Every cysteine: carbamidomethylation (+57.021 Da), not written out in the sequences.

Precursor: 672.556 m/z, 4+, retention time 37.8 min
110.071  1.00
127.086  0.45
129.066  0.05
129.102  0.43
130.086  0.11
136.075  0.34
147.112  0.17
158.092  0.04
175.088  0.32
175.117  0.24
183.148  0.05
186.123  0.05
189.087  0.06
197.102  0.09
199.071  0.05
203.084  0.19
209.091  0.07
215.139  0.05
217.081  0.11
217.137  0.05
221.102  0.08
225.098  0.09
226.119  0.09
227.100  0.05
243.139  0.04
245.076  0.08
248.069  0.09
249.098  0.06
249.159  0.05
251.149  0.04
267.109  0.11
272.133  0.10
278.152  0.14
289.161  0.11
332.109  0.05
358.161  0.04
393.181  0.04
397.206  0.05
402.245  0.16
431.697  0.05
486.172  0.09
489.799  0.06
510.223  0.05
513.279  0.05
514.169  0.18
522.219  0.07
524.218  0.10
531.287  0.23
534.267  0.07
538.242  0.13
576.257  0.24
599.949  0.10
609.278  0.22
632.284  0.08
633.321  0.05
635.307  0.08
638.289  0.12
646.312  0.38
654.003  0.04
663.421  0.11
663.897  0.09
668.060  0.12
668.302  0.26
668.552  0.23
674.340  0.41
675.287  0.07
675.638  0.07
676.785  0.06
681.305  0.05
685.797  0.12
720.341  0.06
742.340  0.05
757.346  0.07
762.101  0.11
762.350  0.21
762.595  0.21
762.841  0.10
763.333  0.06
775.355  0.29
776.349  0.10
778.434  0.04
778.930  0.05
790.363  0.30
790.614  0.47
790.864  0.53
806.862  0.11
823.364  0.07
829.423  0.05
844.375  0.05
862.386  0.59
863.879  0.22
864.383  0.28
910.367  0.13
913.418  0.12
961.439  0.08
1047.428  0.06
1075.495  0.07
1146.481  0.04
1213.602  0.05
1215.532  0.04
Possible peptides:
1) SCEHPLADHVSHLENVSEDEINR | firm, 99%
Modifications: only the fixed ones | Calculated monoisotopic mass: 2686.2042 Da | Intensity explained: 54% | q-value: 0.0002 | Order not fixed by the main ion series: S1-C2, E3-H4, P5-D8, V10-H12
What each peak is: imm H = 110.071, y1-NH3 = 158.092, y1 = 175.117, int(SE-CO) = 189.087, int(SH-CO) = 197.102, int(SE-H2O) = 199.071, int(SE) = 217.081, int(SH) = 225.098, int(ED) = 245.076, b2 = 248.069, int(EH-H2O) = 249.098, int(HL) = 251.149, int(EH) = 267.109, y2-NH3 = 272.133, y2 = 289.161, int(SED) = 332.109, int(DEI) = 358.161, int(PLAD) = 397.206, y3 = 402.245, y7^2 = 431.697, a4 = 486.172, y4-H2O = 513.279, b4 = 514.169, b9^2 = 524.218, y4 = 531.287, int(PLADH) = 534.267, b14^3 = 538.242, b15^3 = 576.257, b16^3 = 609.278, b17^3 = 638.289, y5 = 646.312, parent-H2O^4 = 668.060, parent-NH3^4 = 668.302, parent-NH3^4 isotope = 668.552, b12-H2O^2 = 676.785, b18^3 = 681.305, b12^2 = 685.797, b13^2 = 742.340, y6-H2O = 757.346, y13-H2O^2 = 762.350, y13-NH3^2 = 762.841, y6 = 775.355, b14^2 = 806.862, y7-H2O = 844.375, y7 = 862.386, b15^2 = 863.879, b15^2 isotope = 864.383, b8 = 910.367, b16^2 = 913.418, b9 = 1047.428, y9 = 1075.495

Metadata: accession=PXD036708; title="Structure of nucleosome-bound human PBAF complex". Sample species: Homo sapiens. The sample: strain: Expi293F; material: purified recombinant PBAF complex bound to acetylated nucleosome; treatment: DSS cross-linking with ADP-BeF3. The digest was prepared with trypsin. Instrument: Q Exactive; fragmentation: HCD.